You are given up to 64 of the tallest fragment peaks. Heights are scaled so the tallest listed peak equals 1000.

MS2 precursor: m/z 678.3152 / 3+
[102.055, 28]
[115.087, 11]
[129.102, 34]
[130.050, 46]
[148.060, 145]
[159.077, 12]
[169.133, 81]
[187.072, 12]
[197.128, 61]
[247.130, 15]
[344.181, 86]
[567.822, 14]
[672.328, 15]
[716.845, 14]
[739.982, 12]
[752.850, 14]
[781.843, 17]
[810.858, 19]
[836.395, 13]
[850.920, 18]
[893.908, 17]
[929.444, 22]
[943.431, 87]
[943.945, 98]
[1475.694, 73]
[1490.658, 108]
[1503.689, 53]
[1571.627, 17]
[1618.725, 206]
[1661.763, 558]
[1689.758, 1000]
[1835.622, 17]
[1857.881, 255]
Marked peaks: {"y1": 148.060, "y2": 247.130, "y3": 344.181, "b2": 187.072, "b14": 1490.658, "b16": 1618.725, "b17": 1689.758, "b18 2+": 893.908, "y1-H2O": 130.050, "y16-NH3 2+": 836.395, "a2": 159.077, "a17": 1661.763, "int(PV-CO)": 169.133, "int(PV)": 197.128, "imm. E": 102.055}
Suggested sequence: ADASGTRWASSREDAGAPVE (prob. 90%)
Modifications: none
Theoretical neutral mass: 2031.9246 Da
From protein: Secretogranin-1 (Chgb, P16014)
Residues: 90-109
Organism: Mus musculus
Measured neutral mass: 2031.924 Da
Residues the ladder does not order: A1-D2, A3-D14, A15-G16

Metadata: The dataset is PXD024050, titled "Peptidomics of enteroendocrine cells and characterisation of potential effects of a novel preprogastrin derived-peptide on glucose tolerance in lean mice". In terms of species, the sample is from Mus musculus. FACS-sorted cells or tissue homogenised in 6 M guanidine HCl, 80% acetonitrile precipitation, HLB µElution SPE, reduction and alkylation; nano-flow LC-MS/MS on Q Exactive Plus, data-dependent acquisition, PEAKS identification. No protease was used to prepare these peptides.